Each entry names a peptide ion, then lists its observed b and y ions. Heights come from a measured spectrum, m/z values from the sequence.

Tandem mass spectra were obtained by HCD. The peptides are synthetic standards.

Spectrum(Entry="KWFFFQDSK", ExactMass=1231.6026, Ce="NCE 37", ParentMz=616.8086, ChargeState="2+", x=[234.145, 918.436, 624.299, 771.367, 349.172, 477.230, 147.113, 315.182, 1104.515, 462.250, 609.318, 756.387, 999.472, 1086.504, 884.445], rel_int=[999, 664, 625, 491, 482, 363, 322, 317, 236, 128, 92, 53, 53, 30, 17], annotation=["y2", "y7", "y5", "y6", "y3", "y4", "y1", "b2", "y8", "b3", "b4", "b5", "b7", "b8", "b6"])

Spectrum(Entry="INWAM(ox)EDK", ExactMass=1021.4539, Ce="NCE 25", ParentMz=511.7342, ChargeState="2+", x=[795.334, 228.134, 909.377, 609.255, 538.218, 455.192, 398.171, 414.214, 262.140, 147.113, 391.182, 485.251, 876.356, 632.286, 761.329], rel_int=[999, 558, 484, 392, 147, 108, 99, 67, 58, 39, 33, 16, 13, 7, 6], annotation=["y6", "b2", "y7", "y5", "y4", "y7 2+", "y6 2+", "b3", "y2", "y1", "y3", "b4", "b7", "b5", "b6"])

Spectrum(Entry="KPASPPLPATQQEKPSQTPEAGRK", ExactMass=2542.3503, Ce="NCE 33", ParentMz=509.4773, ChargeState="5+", x=[481.277, 618.322, 657.368, 384.224, 329.188, 289.668, 241.142, 691.414, 842.934, 535.783, 1070.559, 758.416, 878.453, 431.272, 560.315, 147.113, 728.381, 792.410, 599.831, 226.155, 379.711, 585.971, 562.292, 346.211, 360.235, 664.352, 578.330, 216.140], rel_int=[999, 853, 728, 534, 394, 305, 299, 217, 208, 194, 159, 150, 147, 137, 130, 101, 97, 93, 82, 51, 42, 40, 38, 34, 34, 31, 30, 24], annotation=["b5", "y17 3+", "y6", "b4", "y6 2+", "b6 2+", "b5 2+", "b7", "y15 2+", "y10 2+", "y10", "y7", "y16 2+", "y4", "y5", "y1", "y13 2+", "y14 2+", "y11 2+", "b2", "y7 2+", "y16 3+", "y15 3+", "b7 2+", "y3", "y12 2+", "b6", "y4 2+"])

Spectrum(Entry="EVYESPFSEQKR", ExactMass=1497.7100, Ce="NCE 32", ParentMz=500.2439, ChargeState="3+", x=[446.238, 489.754, 647.347, 891.468, 794.416, 554.275, 635.807, 978.500, 175.119, 397.711, 431.272, 560.315, 229.118, 303.214, 324.177, 1107.543, 685.341, 392.182, 608.256, 216.140], rel_int=[999, 926, 422, 290, 264, 211, 193, 166, 120, 116, 100, 100, 75, 36, 36, 28, 8, 5, 3, 2], annotation=["y7 2+", "y8 2+", "y5", "y7", "y6", "y9 2+", "y10 2+", "y8", "y1", "y6 2+", "y3", "y4", "b2", "y2", "y5 2+", "y9", "y11 2+", "b3", "b5", "y3 2+"])

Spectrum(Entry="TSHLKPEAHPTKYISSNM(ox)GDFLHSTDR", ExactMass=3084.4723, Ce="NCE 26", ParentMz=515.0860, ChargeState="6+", x=[524.246, 495.736, 478.226, 438.222, 501.262, 597.764, 308.146, 615.284, 175.119, 398.845, 326.146, 364.688, 631.327, 439.230, 189.087, 436.859, 593.313, 391.194, 535.291, 284.166, 654.786, 443.242, 600.312, 465.870, 728.369, 334.510, 497.597, 793.420, 698.302, 400.544, 664.359, 397.214, 875.437, 239.616, 1001.516, 290.146, 432.732], rel_int=[999, 421, 303, 270, 262, 225, 201, 176, 104, 91, 79, 74, 72, 67, 67, 60, 48, 46, 40, 36, 31, 31, 27, 24, 23, 21, 20, 16, 15, 15, 13, 12, 12, 12, 11, 9, 8], annotation=["y9 2+", "y8 2+", "y4", "y7 2+", "b9 2+", "y10 2+", "y5 2+", "y5", "y1", "y10 3+", "b3", "y6 2+", "b17 3+", "b4", "b2", "y11 3+", "b16 3+", "y3", "b14 3+", "b5 2+", "y11 2+", "b12 3+", "b11 2+", "y12 3+", "y6", "b9 3+", "b13 3+", "b7", "y12 2+", "b11 3+", "b12 2+", "b7 2+", "y7", "y4 2+", "b9", "y2", "b8 2+"])

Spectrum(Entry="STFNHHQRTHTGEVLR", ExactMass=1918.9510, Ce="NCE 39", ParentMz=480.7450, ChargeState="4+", x=[667.358, 175.119, 573.336, 598.828, 674.383, 387.271, 735.887, 445.241, 490.927, 189.087, 792.909, 516.314, 534.799, 528.942, 288.203, 577.964, 912.490, 811.442], rel_int=[999, 581, 499, 453, 326, 299, 254, 208, 193, 192, 145, 143, 127, 118, 117, 113, 91, 90], annotation=["y11 2+", "y1", "y5", "y10 2+", "y6", "y3", "y12 2+", "y11 3+", "y12 3+", "b2", "y13 2+", "y4", "y9 2+", "y13 3+", "y2", "y14 3+", "y8", "y7"])

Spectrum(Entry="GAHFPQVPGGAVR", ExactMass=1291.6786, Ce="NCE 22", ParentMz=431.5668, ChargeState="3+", x=[278.664, 556.320, 737.373, 638.305, 459.267, 369.190, 319.656, 413.193, 402.246, 655.389, 328.198, 266.125, 417.716, 510.246, 510.257, 392.227, 175.119, 255.627, 129.066, 446.227, 345.224], rel_int=[999, 775, 267, 244, 115, 115, 104, 76, 25, 17, 16, 13, 10, 8, 8, 7, 6, 4, 4, 4, 4], annotation=["y6 2+", "y6", "b7", "b6", "y5", "b7 2+", "b6 2+", "b4", "y4", "y7", "y7 2+", "b3", "b8 2+", "b5", "b11 2+", "y8 2+", "y1", "b5 2+", "b2", "b9 2+", "y3"])